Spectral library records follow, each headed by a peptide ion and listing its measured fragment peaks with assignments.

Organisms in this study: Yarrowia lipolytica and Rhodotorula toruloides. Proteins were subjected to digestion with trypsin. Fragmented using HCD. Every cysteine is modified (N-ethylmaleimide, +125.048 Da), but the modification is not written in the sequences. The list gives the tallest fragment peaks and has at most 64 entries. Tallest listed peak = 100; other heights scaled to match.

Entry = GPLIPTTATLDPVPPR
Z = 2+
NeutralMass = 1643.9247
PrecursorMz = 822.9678
> 110.071(4%)
> 118.366(2%)
> 127.086(3%) (a2)
> 127.362(2%)
> 129.439(2%)
> 140.517(2%)
> 147.112(2%)
> 153.329(2%)
> 155.080(9%) (b2)
> 178.319(14%)
> 202.080(3%)
> 209.139(10%)
> 221.809(3%)
> 237.133(15%)
> 240.169(3%) (a3)
> 263.137(4%)
> 268.164(29%) (b3)
> 276.510(3%)
> 318.194(3%)
> 348.182(2%)
> 353.253(22%) (a4)
> 369.226(3%) (y3)
> 381.247(9%) (b4)
> 565.344(13%) (y5)
> 632.844(9%) (y12++)
> 662.341(3%)
> 680.383(4%)
> 813.893(3%)
> 894.491(5%) (y8)
> 965.538(3%) (y9)
> 1264.686(100%) (y12)
> 1308.640(8%)
> 1382.574(3%)
> 1407.719(13%)
How sure: 0.99